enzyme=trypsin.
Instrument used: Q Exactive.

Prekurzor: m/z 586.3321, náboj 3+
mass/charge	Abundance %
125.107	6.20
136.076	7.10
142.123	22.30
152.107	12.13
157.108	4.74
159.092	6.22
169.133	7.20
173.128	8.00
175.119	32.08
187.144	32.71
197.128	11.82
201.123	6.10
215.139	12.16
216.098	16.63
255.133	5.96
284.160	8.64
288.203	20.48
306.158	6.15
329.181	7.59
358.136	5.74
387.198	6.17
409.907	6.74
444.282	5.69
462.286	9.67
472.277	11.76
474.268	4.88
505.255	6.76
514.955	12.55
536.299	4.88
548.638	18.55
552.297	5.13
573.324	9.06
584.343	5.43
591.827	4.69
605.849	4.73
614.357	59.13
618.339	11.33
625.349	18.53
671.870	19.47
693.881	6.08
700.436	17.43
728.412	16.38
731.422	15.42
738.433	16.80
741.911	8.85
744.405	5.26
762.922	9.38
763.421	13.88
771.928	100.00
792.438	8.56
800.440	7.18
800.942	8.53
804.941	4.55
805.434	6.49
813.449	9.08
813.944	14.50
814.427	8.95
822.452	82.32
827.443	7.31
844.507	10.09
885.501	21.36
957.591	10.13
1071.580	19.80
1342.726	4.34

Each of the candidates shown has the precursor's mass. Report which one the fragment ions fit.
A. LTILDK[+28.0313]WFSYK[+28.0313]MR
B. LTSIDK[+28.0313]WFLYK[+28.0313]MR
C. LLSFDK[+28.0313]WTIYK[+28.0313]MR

Selected: B, LTSIDK[+28.0313]WFLYK[+28.0313]MR. Matching the b and y ions to the spectrum gives 7 for A, 15 for B and 6 for C.

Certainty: good, 90%
Ions assigned: 175.119: y1 +R, 306.158: y2 +M, 462.286: y3 +K[+28.0313], 625.349: y4 +Y, 738.433: y5 +L, 885.501: y6 +F, 1071.580: y7 +W, 536.299: y7^2, 614.357: y8^2 +K[+28.0313], 1342.726: y9 +D, 671.870: y9^2, 728.412: y10^2 +I, 771.928: y11^2 +S, 514.955: y11^3, 822.452: y12^2 +T, 548.638: y12^3, 215.139: b2 +LT, 157.108: y1-H2O, 605.849: y8-NH3^2, 762.922: y11-H2O^2, 763.421: y11-NH3^2, 813.449: y12-H2O^2, 813.944: y12-NH3^2, 197.128: b2-H2O, 284.160: b3-H2O, 187.144: a2, 173.128: internal SI-CO, 201.123: internal SI, 472.277: internal SIDK[+28.0313], 136.076: immonium Y, 159.092: immonium W